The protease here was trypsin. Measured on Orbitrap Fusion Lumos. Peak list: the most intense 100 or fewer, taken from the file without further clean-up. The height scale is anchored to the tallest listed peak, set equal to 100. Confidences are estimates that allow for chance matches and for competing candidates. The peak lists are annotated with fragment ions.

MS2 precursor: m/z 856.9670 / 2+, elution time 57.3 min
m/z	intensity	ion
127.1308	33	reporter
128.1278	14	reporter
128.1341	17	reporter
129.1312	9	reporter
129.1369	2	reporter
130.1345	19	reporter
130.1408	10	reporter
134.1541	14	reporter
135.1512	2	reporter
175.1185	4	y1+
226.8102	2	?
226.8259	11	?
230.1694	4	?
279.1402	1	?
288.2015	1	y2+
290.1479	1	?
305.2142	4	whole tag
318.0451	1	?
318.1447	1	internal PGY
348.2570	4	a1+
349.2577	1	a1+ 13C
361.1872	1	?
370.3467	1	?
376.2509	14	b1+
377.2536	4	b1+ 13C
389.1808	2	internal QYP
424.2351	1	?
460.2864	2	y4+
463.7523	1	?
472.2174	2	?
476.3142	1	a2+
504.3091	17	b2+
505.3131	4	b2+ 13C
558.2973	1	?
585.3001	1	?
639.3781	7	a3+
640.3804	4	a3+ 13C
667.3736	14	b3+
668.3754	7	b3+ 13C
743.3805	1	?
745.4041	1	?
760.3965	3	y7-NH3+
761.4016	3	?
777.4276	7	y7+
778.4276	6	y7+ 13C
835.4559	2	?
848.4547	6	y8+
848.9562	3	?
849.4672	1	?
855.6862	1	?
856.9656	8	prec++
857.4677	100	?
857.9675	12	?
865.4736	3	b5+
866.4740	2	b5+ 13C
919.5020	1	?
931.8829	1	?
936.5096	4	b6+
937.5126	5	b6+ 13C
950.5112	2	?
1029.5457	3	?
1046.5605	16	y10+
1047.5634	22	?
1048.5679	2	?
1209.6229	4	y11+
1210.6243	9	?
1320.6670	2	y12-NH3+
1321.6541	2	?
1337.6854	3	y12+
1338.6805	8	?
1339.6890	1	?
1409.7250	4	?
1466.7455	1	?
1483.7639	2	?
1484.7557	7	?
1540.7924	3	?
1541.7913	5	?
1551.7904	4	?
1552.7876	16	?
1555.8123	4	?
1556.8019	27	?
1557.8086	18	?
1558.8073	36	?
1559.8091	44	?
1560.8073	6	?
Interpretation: (tmtpro)-AQYPTAPGYATLR
Certainty: confident, 99%
Molecular formula: C72[13C]7H122N18[15N]2O22; Calculated mass: 1711.9218 Da; Precursor error: -1.4 ppm; Share of listed intensity explained: 42%; Backbone bonds with an ion: 8 of 12; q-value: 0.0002; Neutral mass: 1711.919 Da